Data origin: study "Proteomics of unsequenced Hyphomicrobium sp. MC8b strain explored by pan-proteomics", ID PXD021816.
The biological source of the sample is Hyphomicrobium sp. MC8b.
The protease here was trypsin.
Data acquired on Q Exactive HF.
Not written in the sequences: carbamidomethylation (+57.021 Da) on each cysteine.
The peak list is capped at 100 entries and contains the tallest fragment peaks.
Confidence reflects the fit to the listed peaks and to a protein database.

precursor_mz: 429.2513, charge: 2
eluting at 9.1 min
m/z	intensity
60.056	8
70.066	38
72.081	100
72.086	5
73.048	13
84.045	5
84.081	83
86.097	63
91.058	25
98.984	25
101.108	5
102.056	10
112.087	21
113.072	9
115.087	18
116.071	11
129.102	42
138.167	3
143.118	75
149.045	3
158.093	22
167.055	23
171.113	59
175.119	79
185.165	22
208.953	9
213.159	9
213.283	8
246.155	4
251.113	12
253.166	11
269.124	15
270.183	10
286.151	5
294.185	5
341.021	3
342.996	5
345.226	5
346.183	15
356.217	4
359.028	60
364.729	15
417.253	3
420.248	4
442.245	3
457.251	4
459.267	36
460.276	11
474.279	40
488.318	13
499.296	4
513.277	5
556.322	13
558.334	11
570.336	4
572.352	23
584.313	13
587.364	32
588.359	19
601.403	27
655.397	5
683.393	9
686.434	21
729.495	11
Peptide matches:
#1 ERLNAVR (0.99)
Molecular formula: C35H64N14O11
Calculated mass: 856.4879 Da
Bond coverage: 6 of 6
Observed mass: 856.488 Da
Order not fixed by the main ion series: none
Marked peaks: 72.081 = imm V, 84.045 = imm E-H2O, 86.097 = imm L/I, 102.056 = a1, 112.087 = imm R-NH3, 158.093 = y1-NH3, 175.119 = y1, 269.124 = b2-NH3, 286.151 = b2, 345.226 = y3, 356.217 = y6-NH3++, 364.729 = y6++, 420.248 = precursor-H2O++, 442.245 = y4-NH3, 459.267 = y4, 513.277 = b4, 556.322 = a5, 572.352 = y5, 584.313 = b5